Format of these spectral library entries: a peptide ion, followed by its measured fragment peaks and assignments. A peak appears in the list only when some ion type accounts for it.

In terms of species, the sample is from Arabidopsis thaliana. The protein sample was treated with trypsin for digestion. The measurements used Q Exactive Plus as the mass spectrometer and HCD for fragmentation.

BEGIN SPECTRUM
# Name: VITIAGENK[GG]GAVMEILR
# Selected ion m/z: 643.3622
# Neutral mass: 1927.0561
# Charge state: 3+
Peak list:
[102.055, 15%] imm. E;
[104.053, 11%] imm. M;
[175.118, 47%] y1;
[185.164, 100%] a2;
[213.159, 36%] b2;
[228.134, 14%] GAV internal;
[288.202, 18%] y2;
[296.195, 13%] b3-H2O;
[314.208, 17%] b3;
[401.285, 11%] y3;
[530.330, 14%] y4;
[661.369, 35%] y5;
[715.868, 13%] y12(2+);
[751.390, 34%] y13(2+);
[760.444, 20%] y6;
[807.935, 11%] y14(2+);
[831.469, 13%] y7;
[858.458, 27%] y15(2+);
[888.493, 59%] y8
END SPECTRUM
Confidence in the match: confident